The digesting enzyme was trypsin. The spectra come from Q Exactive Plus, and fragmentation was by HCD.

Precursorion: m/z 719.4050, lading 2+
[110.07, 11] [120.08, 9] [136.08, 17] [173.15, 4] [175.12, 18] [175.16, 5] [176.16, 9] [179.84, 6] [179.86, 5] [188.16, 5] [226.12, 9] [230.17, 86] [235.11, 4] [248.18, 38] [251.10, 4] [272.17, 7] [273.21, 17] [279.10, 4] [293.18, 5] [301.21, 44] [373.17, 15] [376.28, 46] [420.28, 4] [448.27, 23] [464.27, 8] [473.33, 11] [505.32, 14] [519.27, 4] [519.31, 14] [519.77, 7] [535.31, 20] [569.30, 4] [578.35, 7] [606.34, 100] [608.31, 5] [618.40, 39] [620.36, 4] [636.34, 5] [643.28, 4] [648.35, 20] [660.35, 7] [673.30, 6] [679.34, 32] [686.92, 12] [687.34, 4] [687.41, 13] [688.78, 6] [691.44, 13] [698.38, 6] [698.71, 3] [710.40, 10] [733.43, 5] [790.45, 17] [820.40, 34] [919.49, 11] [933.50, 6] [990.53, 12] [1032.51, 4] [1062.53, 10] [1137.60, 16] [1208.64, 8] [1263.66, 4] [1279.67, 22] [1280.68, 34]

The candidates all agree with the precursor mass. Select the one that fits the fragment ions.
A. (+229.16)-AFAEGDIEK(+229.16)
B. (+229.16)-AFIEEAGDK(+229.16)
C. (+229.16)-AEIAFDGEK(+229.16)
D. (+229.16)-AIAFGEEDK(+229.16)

A fits best. Looking at matched b and y ions, we get 15 for A, 7 for B, 7 for C and 5 for D.

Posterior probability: 0.99
Ions assigned:
- 120.08: imm. F
- 230.17: whole tag
- 273.21: a1
- 301.21: b1
- 376.28: y1
- 420.28: a2
- 448.27: b2
- 505.32: y2
- 519.31: b3
- 569.30: y8^2
- 618.40: y3
- 620.36: a4
- 648.35: b4
- 710.40: precursor-H2O^2
- 733.43: y4
- 790.45: y5
- 820.40: b6
- 919.49: y6
- 990.53: y7
- 1062.53: b8
- 1137.60: y8